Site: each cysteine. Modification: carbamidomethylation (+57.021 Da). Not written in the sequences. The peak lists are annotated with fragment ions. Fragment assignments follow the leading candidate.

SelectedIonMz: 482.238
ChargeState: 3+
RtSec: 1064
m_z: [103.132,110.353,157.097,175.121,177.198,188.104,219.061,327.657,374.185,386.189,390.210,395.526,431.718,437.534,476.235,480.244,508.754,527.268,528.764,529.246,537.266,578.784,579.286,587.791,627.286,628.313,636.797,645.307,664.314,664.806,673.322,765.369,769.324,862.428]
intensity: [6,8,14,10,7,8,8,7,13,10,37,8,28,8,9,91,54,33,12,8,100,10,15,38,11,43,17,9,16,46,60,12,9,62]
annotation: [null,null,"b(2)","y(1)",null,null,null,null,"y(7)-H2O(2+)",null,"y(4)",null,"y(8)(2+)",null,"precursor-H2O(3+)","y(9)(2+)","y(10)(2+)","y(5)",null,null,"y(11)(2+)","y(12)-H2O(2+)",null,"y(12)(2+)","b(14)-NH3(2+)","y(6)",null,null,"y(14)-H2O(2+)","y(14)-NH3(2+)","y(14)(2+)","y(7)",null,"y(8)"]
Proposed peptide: VGNTGGPPHTHGASR
Estimated confidence: 0.99
Alternatives: none found
Formula: C59H93N23O20; Bonds covered: 12 of 14; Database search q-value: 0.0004; Species: Homo sapiens

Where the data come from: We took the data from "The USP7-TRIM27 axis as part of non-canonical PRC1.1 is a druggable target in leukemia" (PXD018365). The sample comes from Homo sapiens. Sample conditions: strain: K562; genotype: expressing GFP-RING1B; treatment: vehicle (DMSO); extract: GFP-Trap pull-down. The protein sample was treated with trypsin for digestion. For these measurements the instrument was Q Exactive and fragmentation was done by HCD.